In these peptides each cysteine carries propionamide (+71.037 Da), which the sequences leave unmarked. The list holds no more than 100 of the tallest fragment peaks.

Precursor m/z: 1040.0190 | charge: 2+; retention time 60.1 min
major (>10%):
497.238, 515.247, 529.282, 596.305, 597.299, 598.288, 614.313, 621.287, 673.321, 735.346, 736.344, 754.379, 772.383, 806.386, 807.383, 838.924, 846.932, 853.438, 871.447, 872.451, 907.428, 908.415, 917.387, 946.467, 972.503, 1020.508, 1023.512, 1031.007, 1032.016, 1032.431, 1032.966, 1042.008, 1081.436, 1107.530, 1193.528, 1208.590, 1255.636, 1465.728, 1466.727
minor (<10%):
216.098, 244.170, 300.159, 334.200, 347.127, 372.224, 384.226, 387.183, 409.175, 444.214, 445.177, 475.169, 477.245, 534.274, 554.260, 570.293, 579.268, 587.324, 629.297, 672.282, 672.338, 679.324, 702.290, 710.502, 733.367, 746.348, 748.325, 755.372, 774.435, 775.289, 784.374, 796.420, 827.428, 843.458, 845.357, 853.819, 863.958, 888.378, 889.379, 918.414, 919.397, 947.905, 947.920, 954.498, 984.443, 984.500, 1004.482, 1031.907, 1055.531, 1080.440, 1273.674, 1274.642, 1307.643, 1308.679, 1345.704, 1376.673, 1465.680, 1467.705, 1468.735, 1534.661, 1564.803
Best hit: AVDTQVGTVTSLTAGGSGGSWK 0.99
Modifications: none
Theoretical neutral mass: 2078.0280 Da
Explained intensity: 56%
Backbone bonds with an ion: 12 of 21
Protein: Acylamino-acid-releasing enzyme (APEH, P13798)
Organism: Homo sapiens
Order not fixed by the main ion series: A1-T4, G7-T8, G15-S17, G19-K22
Peak annotations:
387.183,b4
477.245,y4
497.238,b5-H2O
515.247,b5
534.274,y5
596.305,b6-H2O
597.299,b6-NH3
614.313,b6
733.367,y16²⁺
735.346,y8
754.379,b8-H2O
755.372,b8-NH3
772.383,b8
806.386,y9
843.458,a9
846.932,y18²⁺
853.438,b9-H2O
871.447,b9
872.451,b9+i
907.428,y10
946.467,y20-NH3²⁺
954.498,b10-H2O
972.503,b10
1020.508,y11
1031.007,p-H2O²⁺
1107.530,y12
1208.590,y13
1255.636,b13-H2O
1273.674,b13
1307.643,y14
1465.728,y16
1466.727,y16+i
1564.803,y17

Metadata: The sample was taken from Homo sapiens. Sample conditions: material: cerebral cortex; clinical group: chronic traumatic encephalopathy; extract: sarkosyl-insoluble fraction. Digestion of the proteins employed trypsin. The experiment used timsTOF Pro as its mass spectrometer.